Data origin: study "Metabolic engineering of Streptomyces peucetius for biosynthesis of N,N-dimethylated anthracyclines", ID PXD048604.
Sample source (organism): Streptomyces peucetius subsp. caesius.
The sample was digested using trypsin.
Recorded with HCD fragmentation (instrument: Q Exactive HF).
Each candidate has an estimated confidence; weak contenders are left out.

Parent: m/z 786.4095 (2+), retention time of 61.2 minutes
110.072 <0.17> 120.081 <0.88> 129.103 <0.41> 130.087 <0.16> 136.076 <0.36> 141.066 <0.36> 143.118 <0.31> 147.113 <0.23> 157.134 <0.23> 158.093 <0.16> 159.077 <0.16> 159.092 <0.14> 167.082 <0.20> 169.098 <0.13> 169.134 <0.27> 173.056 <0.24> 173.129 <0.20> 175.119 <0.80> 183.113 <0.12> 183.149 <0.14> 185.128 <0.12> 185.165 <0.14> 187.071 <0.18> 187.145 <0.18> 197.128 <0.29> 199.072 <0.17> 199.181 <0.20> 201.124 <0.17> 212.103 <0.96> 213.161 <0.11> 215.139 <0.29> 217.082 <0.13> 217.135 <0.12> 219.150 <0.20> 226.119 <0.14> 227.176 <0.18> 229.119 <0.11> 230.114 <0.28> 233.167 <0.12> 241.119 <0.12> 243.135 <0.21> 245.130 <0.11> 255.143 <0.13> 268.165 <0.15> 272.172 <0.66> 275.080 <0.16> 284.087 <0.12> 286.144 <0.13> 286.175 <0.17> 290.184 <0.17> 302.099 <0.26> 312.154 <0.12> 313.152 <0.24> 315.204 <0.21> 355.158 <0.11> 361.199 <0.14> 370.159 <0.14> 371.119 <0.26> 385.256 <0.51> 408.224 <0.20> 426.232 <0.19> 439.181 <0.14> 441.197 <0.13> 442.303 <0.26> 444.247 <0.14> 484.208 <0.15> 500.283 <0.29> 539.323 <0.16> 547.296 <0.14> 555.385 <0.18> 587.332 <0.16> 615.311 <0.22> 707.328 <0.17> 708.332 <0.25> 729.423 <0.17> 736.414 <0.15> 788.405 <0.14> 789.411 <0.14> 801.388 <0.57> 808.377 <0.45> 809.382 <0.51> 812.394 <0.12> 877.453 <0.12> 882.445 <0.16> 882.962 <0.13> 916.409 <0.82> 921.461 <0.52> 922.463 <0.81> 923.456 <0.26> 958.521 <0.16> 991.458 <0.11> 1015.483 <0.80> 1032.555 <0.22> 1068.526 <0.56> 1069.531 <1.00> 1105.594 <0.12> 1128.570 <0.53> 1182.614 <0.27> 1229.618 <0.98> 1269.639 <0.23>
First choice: GTAITLVDWDDIPR 0.99
Chemical formula: C70H110N18O23
Theoretical neutral mass: 1570.7991 Da
Matched intensity: 35%
Bonds covered: 12 of 13
Measured neutral mass: 1570.804 Da
Residues whose order the peaks leave open: G1-T2
Peak identities: {"175.12": "y1", "272.17": "y2", "385.26": "y3", "500.28": "y4", "615.31": "y5", "801.39": "y6", "916.41": "y7", "1015.48": "y8", "1128.57": "y9", "1229.62": "y10", "159.08": "b2", "230.11": "b3", "444.25": "b5", "158.09": "y1-NH3", "255.14": "y2-NH3", "141.07": "b2-H2O", "212.10": "b3-H2O", "426.23": "b5-H2O", "539.32": "b6-H2O", "268.17": "TAI-H2O internal", "286.18": "TAI internal", "441.20": "DDIP internal", "159.09": "W immonium"}
Further peaks fit a co-eluting peptide: DGESLFLTC(cam)SVWR [z=2] - b2 173.06, b3 302.10, y2 361.20, y4 547.30, y5 707.33, y6 808.38, y7 921.46, y8 1068.53